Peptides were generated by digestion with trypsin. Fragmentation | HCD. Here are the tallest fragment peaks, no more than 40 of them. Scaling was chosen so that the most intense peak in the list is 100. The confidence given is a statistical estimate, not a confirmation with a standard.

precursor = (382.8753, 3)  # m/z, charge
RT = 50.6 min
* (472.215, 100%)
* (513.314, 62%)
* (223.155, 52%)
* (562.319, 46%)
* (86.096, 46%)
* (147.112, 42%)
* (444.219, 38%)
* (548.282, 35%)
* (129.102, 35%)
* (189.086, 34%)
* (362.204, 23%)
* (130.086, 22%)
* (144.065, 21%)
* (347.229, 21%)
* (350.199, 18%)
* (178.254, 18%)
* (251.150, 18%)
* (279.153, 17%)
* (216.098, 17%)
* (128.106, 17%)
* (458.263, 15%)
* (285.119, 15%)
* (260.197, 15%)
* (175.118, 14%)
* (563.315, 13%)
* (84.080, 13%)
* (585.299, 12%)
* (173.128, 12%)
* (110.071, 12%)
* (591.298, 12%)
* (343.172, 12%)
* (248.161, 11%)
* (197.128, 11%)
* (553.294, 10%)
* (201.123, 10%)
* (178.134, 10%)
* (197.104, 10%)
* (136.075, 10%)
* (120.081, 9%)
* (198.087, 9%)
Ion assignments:
m/z 147.112: y1 +K
m/z 260.197: y2 +I
m/z 347.229: y3 +S
m/z 562.319: y5 +SQ
m/z 343.172: b3 +GRE
m/z 472.215: b4 +E
m/z 585.299: b5 +I
m/z 444.219: b8(2+) +SQS
m/z 129.102: y1-H2O
m/z 130.086: y1-NH3
m/z 458.263: y4-NH3
m/z 197.104: b2-NH3
m/z 173.128: internal IS-CO
m/z 198.087: internal SQ-H2O
m/z 201.123: internal IS
m/z 216.098: internal SQ
m/z 84.080: immonium K-NH3
m/z 86.096: immonium L/I
Suggested sequence: GREEISQSIK, 99%
Modified residues: none; Elemental formula: C47H83N15O18; Precursor error: +0.0 ppm; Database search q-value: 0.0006; Neutral mass: 1145.604 Da